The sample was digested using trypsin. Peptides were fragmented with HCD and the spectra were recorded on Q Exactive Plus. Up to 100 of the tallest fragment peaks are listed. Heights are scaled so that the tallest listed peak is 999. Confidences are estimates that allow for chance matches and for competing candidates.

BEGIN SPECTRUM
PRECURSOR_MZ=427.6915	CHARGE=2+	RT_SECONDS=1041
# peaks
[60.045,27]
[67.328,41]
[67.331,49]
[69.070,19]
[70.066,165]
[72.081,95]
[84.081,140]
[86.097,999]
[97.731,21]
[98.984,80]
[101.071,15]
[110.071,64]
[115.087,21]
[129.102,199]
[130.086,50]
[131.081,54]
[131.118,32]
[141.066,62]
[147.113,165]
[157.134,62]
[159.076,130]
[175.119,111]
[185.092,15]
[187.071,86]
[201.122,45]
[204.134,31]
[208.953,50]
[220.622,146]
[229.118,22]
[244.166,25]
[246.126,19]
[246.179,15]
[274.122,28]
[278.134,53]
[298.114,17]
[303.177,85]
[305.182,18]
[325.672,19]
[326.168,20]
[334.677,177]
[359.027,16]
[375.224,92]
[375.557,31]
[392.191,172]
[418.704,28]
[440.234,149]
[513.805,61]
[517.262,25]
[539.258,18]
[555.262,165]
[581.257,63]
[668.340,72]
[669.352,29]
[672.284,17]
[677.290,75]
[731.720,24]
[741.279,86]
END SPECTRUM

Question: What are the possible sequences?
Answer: IC[Carbamidomethyl]M[Oxidation]ETGK
Estimated confidence: 99%

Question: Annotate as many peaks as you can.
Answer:
  147.113 y1
  204.134 y2
  305.182 y3
  581.257 y5
  274.122 b2
  129.102 y1-H2O
  130.086 y1-NH3
  517.262 y5-CH4SO
  677.290 y6-CH4SO
  246.126 a2
  84.081 Imm-K-NH3
  86.097 Imm-L/I

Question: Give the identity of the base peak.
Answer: m/z 86.097: Imm-L/I, the immonium ion of leucine or isoleucine.

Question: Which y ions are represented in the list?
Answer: y1, y2, y3 and y5.

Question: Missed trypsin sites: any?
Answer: Missed sites: 0.

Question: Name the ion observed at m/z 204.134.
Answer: m/z: 204.134 | Ion: y2 | Description: the last 2 residues (GK), charge 1+